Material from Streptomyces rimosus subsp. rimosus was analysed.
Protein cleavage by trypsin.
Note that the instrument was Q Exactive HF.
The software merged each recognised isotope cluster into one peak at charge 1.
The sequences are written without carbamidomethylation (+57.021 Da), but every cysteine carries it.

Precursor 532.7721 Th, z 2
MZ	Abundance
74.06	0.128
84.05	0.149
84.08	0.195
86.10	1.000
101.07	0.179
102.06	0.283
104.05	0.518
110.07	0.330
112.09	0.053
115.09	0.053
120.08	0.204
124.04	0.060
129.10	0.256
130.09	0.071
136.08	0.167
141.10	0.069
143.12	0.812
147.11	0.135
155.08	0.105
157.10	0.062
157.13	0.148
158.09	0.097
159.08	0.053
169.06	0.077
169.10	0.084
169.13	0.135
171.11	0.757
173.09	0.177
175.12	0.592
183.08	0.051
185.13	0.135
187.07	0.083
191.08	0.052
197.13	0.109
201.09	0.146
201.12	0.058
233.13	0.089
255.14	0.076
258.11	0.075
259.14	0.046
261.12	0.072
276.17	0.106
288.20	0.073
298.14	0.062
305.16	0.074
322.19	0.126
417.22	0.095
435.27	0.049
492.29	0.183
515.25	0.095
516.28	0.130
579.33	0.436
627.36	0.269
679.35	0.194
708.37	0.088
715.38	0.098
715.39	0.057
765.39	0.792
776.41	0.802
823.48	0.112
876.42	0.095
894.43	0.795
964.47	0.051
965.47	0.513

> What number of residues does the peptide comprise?
10 residues.

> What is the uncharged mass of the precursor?
Multiplying (m/z − 1.00728) by 2 gives a neutral mass of 1063.530 Da.

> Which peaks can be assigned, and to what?
  175.12 y1 +R
  322.19 y2 +F
  435.27 y3 +L
  492.29 y4 +G
  579.33 y5 +S
  708.37 y6 +E
  765.39 y7 +G
  894.43 y8 +E
  965.47 y9 +A
  171.11 b2 +VA
  158.09 y1-NH3
  305.16 y2-NH3
  876.42 y8-H2O
  143.12 a2
  159.08 internal EG-CO
  169.06 internal EG-H2O
  173.09 internal AE-CO
  183.08 internal AE-H2O
  187.07 internal EG
  201.09 internal AE
  258.11 internal AEG
  84.05 immonium E-H2O
  86.10 immonium L/I
  102.06 immonium E
  112.09 immonium R-NH3
  120.08 immonium F

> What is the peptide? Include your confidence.
#1 VAEGESGLFR [secure, 99%]

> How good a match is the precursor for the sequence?
Calculated m/z: 532.7722; error: -0.2 ppm.

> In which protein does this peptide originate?
Diacetyl reductase [(S)-acetoin forming] (budC2, A0ABY3ZG35), residues 242 to 251.

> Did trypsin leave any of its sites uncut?
The peptide contains none.